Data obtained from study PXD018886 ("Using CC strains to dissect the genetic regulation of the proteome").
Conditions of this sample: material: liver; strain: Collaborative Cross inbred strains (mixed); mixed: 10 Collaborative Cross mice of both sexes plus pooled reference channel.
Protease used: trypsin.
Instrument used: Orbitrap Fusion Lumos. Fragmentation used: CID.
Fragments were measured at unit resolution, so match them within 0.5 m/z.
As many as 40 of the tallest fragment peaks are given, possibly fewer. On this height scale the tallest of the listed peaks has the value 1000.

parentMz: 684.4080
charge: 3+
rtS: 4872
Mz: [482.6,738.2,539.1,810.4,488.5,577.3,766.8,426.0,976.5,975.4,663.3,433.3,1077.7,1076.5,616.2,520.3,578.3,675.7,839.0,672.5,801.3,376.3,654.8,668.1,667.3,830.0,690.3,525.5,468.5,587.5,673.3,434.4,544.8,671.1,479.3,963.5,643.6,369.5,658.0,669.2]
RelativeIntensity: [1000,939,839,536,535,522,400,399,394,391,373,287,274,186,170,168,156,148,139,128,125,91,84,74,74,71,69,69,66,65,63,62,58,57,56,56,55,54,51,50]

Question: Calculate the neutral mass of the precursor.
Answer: Result 2050.202 Da; calc: (m/z − 1.00728) × 3.

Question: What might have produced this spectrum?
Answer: [TMT6plex]-GEHAILLLPGMLGSGK[TMT6plex] [99%]

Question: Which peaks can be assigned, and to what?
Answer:
482.6 → b7++
738.2 → b12++
539.1 → b8++
810.4 → b14++
488.5 → y8++
577.3 → y4
766.8 → b13++
426.0 → b6++
975.4 → y8
433.3 → y2
1076.5 → b8
616.2 → b10++
520.3 → y3
578.3 → y4 isotope
839.0 → b15++
672.5 → b11-H2O++ or y5-H2O
376.3 → y1
690.3 → y5
587.5 → b9++
434.4 → y2 isotope
544.8 → y9++
479.3 → y8-H2O++
963.5 → b7
658.0 → y11++

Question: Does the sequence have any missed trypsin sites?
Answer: No missed sites.

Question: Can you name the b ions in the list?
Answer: b6, b7, b8, b9, b10, b12, b13, b14 and b15.

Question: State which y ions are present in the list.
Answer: y1, y2, y3, y4, y5, y8, y9 and y11.

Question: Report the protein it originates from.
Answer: Serine hydrolase BPHL (Bphl, Q8R164), residues 59 to 74.